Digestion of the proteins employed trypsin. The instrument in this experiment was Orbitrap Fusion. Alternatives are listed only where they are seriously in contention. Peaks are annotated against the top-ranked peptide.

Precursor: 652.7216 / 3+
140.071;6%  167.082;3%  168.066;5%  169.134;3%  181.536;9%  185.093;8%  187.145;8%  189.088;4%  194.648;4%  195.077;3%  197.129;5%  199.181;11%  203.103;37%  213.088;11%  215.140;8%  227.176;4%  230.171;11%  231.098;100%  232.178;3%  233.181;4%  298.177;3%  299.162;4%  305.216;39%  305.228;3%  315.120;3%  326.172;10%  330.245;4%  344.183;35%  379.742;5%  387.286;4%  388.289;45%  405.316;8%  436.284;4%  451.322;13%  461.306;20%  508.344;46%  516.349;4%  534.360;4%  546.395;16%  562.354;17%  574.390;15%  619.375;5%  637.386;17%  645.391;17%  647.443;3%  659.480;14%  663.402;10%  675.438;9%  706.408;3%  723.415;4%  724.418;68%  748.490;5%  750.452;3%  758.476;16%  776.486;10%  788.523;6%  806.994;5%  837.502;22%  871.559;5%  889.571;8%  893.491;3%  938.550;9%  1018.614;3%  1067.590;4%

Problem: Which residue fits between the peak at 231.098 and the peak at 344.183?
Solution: The separation is 113.085, consistent with leucine or isoleucine (L/I) at residue mass 113.084.

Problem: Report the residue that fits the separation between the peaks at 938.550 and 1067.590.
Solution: Spacing 129.040 -> glutamate (E), residue mass 129.043.

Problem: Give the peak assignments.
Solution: 451.32 [y1 +K[TMTpro]] | 508.34 [y2 +G] | 637.39 [y3 +E] | 724.42 [y4 +S] | 837.50 [y5 +I] | 938.55 [y6 +T] | 1067.59 [y7 +E] | 750.45 [y8^2 +K[TMTpro]] | 806.99 [y9^2 +L] | 231.10 [b2 +TE] | 344.18 [b3 +L] | 889.57 [b5 +LK[TMTpro]] | 1018.61 [b6 +E] | 619.38 [y3-H2O] | 706.41 [y4-H2O] | 213.09 [b2-H2O] | 326.17 [b3-H2O] | 871.56 [b5-H2O] | 436.28 [b5-H2O^2] | 203.10 [a2] | 187.15 [internal TI-CO] | 197.13 [internal TI-H2O] | 199.18 [internal LL-CO] | 215.14 [internal TI] | 227.18 [internal LL] | 534.36 [internal K[TMTpro]E-CO] | 546.40 [internal LK[TMTpro]] | 562.35 [internal K[TMTpro]E] | 645.39 [internal K[TMTpro]ET-H2O] | 659.48 [internal LLK[TMTpro]] | 663.40 [internal K[TMTpro]ET] | 675.44 [internal LK[TMTpro]E] | 776.49 [internal LK[TMTpro]ET] | 788.52 [internal ELLK[TMTpro]] | 305.22 [intact tag]

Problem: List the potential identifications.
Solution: TELLK[TMTpro]ETISEGK[TMTpro], 0.99

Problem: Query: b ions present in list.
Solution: b2, b3, b5 and b6.